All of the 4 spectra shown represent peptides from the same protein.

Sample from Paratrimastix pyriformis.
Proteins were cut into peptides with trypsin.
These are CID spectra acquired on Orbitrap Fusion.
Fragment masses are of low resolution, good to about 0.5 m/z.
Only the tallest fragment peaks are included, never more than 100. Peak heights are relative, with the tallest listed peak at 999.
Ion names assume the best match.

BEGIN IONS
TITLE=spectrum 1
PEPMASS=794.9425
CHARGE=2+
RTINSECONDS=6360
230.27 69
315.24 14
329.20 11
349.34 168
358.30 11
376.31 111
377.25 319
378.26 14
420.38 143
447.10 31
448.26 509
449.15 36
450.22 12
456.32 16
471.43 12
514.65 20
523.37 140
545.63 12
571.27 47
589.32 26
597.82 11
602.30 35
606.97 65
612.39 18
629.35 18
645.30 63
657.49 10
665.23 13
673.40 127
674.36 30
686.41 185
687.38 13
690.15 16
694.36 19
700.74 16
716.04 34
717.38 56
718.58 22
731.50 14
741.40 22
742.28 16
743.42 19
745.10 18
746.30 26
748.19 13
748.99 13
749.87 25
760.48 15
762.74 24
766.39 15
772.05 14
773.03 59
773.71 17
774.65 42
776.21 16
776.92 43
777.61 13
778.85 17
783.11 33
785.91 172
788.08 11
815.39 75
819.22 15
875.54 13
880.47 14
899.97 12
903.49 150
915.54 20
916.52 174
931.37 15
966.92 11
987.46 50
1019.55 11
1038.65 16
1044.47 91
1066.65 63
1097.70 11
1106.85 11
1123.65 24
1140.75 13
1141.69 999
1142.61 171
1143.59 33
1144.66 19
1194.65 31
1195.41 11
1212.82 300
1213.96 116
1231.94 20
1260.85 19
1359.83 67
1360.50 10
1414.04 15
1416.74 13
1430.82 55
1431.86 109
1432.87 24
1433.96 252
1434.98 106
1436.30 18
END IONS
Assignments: 376.31 (y1); 523.37 (y2); 686.41 (y3); 815.39 (y4); 916.52 (y5); 987.46 (y6); 1044.47 (y7); 1141.69 (y8); 571.27 (y8^2+); 1212.82 (y9); 606.97 (y9^2+); 377.25 (b1); 448.26 (b2); 602.30 (b4); 673.40 (b5); 903.49 (b7); 1066.65 (b8); 1123.65 (y8-H2O); 1194.65 (y9-H2O); 349.34 (a1); 420.38 (a2); 785.91 (precursor-H2O^2+); 378.26 (b1 M+1); 449.15 (b2 M+1); 674.36 (b5 M+1); 687.38 (y3 M+1); 1142.61 (y8 M+1); 1213.96 (y9 M+1)
Proposed peptides:
1. (tmt)-FAPGATEYFK(tmt) - 99%

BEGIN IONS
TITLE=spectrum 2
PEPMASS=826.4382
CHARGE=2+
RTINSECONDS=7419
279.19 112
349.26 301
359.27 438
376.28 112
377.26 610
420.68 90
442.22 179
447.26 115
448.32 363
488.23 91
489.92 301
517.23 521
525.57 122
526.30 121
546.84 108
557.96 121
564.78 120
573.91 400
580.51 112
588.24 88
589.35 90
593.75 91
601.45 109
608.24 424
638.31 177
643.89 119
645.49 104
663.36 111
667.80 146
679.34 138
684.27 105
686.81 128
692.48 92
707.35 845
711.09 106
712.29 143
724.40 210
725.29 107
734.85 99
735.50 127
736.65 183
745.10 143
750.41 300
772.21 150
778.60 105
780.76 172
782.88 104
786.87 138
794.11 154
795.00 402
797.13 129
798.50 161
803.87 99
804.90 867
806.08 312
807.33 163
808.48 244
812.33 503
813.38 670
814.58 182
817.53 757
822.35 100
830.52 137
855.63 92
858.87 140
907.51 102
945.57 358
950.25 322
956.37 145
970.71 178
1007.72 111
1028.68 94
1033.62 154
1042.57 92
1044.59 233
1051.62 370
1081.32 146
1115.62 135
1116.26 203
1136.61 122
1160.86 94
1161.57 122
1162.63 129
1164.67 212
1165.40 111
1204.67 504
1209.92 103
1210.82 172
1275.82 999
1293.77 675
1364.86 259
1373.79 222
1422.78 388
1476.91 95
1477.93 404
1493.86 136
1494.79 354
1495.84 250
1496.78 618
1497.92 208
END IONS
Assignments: 359.27 (y3); 488.23 (y4); 601.45 (y5); 830.52 (y7); 945.57 (y8); 1044.59 (y9); 1204.67 (y10); 1275.82 (y11); 377.26 (b1); 448.32 (b2); 608.24 (b3); 707.35 (b4); 822.35 (b5); 1051.62 (b7); 1164.67 (b8); 1293.77 (b9); 1364.86 (b10); 1477.93 (b11); 1033.62 (b7-H2O); 349.26 (a1); 580.51 (a3); 679.34 (a4); 817.53 (precursor-H2O^2+)
Proposed peptides:
1. (tmt)-FAC(cam)VDQTLEALR - 99%

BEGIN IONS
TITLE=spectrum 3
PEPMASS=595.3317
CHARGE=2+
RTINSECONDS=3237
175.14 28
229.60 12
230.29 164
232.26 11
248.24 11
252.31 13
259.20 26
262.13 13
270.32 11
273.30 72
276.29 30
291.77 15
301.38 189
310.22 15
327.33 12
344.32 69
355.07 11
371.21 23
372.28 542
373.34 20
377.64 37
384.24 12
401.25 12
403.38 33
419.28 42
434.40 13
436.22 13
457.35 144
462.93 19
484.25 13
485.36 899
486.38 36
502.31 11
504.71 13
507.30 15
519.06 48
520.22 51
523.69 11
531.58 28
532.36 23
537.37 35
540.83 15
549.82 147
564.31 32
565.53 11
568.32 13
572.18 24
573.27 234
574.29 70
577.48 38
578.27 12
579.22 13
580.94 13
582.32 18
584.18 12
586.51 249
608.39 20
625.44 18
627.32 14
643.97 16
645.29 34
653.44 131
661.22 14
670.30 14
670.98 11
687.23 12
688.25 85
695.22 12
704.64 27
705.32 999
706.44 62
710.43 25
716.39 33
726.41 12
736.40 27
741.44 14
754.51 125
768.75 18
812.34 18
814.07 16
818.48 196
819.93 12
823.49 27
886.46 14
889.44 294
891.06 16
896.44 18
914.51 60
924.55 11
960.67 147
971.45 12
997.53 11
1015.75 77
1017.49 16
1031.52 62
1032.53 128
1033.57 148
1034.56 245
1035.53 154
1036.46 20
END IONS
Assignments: 175.14 (y1); 276.29 (y2); 537.37 (y4); 608.39 (y5); 705.32 (y6); 818.48 (y7); 889.44 (y8); 301.38 (b1); 372.28 (b2); 485.36 (b3); 653.44 (b5); 754.51 (b6); 914.51 (b7); 259.20 (y2-NH3); 419.28 (y3-NH3); 520.22 (y4-NH3); 688.25 (y6-NH3); 564.31 (b4-H2O); 736.40 (b6-H2O); 273.30 (a1); 344.32 (a2); 457.35 (a3); 586.51 (precursor-H2O^2+); 373.34 (b2 M+1); 486.38 (b3 M+1); 706.44 (y6 M+1)
Proposed peptides:
1. (tmt)-AAIPATC(cam)TR - 99%

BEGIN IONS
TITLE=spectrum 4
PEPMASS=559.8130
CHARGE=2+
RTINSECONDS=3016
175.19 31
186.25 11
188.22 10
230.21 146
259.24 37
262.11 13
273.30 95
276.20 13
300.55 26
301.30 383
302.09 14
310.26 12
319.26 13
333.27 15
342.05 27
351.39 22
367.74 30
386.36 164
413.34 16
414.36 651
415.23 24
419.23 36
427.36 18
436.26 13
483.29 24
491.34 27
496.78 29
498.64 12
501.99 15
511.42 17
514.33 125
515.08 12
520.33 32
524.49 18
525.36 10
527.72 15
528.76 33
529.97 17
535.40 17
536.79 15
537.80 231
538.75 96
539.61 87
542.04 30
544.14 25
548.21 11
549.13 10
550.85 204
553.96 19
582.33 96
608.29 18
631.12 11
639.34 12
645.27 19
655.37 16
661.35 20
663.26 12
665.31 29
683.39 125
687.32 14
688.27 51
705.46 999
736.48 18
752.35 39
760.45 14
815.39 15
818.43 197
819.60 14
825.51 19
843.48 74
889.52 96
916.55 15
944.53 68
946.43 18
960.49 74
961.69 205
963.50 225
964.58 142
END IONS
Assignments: 175.19 (y1); 705.46 (y6); 818.43 (y7); 301.30 (b1); 414.36 (b2); 582.33 (b4); 683.39 (b5); 843.48 (b6); 944.53 (b7); 259.24 (y2-NH3); 419.23 (y3-NH3); 520.33 (y4-NH3); 688.27 (y6-NH3); 665.31 (b5-H2O); 273.30 (a1); 386.36 (a2); 483.29 (a3); 550.85 (precursor-H2O^2+); 415.23 (b2 M+1); 819.60 (y7 M+1)
Proposed peptides:
1. (tmt)-AIPATC(cam)TR - 99%

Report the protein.
Pyruvate:ferredoxin oxidoreductase (PAPYR_12211, A0ABQ8U3W5).